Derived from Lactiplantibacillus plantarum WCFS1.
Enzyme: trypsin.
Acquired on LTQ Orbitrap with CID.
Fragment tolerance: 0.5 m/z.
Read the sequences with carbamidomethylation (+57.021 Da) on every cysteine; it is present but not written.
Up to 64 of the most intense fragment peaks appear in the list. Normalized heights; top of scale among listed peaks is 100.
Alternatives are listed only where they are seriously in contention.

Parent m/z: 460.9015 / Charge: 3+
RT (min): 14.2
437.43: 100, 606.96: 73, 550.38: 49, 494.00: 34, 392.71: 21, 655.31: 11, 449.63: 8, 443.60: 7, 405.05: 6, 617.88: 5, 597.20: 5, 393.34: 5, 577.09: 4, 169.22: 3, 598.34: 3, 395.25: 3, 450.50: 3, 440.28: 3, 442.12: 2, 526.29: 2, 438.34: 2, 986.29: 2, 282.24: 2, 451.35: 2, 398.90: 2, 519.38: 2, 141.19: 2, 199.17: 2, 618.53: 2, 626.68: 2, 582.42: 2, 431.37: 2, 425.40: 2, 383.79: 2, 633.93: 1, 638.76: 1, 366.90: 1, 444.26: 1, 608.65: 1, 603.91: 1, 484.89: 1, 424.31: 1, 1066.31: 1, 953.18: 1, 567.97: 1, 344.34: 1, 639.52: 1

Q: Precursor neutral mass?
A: 1379.683 Da; that is (m/z − 1.00728) times 3.

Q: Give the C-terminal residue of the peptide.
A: Lysine (K)

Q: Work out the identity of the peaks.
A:
437.43,y7++
577.09,y9++
617.88,b10++

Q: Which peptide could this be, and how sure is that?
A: NNDYWDKKAVK [fairly confident, 95%]

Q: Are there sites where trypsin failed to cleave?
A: Number missed: 2, directly after K7 and K8.

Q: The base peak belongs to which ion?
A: The peak at m/z 437.43 is y7++: the last 7 residues (WDKKAVK), charge 2+.

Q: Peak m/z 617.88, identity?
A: At m/z 617.88: b10++, corresponding to the first 10 residues (NNDYWDKKAV), charge 2+.